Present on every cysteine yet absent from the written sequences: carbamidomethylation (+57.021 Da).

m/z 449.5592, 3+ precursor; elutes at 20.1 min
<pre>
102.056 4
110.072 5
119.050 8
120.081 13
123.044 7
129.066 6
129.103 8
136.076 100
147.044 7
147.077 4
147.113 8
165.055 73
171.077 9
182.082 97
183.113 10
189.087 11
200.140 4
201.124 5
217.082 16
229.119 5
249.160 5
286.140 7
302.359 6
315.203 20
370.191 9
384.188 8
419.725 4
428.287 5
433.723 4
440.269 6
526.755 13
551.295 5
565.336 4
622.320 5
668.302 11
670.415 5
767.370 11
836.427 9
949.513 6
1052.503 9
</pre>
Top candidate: TDGKEHVVEGLY
P(correct): 0.99
Elemental formula: C59H91N15O21
Intensity explained: 55%
Cleavages seen: 6 of 11
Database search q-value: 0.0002
Protein: Succinate dehydrogenase flavoprotein subunit (sdhA, A0A128SQG8)
Taxon: Legionella pneumophila
Residues whose order the peaks leave open: T1-D2, G3-H6, E9-G10
Peak assignments:
immonium E	102.056
immonium H	110.072
immonium Y	136.076
y1	182.082
a2	189.087
internal VE-28	201.124
b2	217.082
internal VE	229.119
internal VEG	286.140
b7(2+)	384.188
b8(2+)	433.723
b10(2+)	526.755
b6	668.302
b7	767.370
b10	1052.503

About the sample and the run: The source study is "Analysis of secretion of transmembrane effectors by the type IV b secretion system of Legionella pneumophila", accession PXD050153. Species of origin: Legionella pneumophila. The sample was digested using trypsin. Instrument and fragmentation method: Q Exactive, HCD.